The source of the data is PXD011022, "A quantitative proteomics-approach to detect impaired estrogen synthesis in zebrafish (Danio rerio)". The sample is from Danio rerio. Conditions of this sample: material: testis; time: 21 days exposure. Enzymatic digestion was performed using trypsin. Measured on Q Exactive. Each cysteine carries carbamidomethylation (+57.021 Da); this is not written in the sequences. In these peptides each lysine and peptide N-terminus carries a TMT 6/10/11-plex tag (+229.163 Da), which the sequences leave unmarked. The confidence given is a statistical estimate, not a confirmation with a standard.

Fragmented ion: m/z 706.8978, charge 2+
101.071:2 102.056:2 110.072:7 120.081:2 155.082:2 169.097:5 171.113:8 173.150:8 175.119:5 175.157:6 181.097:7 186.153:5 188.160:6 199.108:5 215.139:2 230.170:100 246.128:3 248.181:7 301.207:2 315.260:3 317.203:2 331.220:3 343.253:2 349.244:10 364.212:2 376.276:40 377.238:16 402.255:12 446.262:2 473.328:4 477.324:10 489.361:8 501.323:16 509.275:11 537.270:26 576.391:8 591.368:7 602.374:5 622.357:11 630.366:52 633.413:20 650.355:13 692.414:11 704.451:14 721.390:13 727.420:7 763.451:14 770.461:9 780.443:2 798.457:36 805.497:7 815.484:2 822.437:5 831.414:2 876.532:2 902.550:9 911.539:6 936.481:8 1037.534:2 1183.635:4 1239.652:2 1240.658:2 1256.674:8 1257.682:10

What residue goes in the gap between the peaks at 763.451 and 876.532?
Here the gap is 113.081, a match for leucine or isoleucine (L/I) with its residue mass of 113.084.

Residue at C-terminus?
That is lysine (K).

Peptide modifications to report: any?
No, none to report.

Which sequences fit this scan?
1) FCIATNTK (confidence 99%)

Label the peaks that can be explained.
imm. F 120.081, cleaved tag 230.170, a1 349.244, y1 376.276, b1 377.238, y2 477.324, a2 509.275, b2 537.270, y3 591.368, a3 622.357, b3 650.355, y4 692.414, b4 721.390, y5 763.451, b5 822.437, y6 876.532, b6 936.481, b7 1037.534

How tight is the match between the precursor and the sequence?
Taking 706.9022 as the calculated m/z, the error equals -6.3 ppm.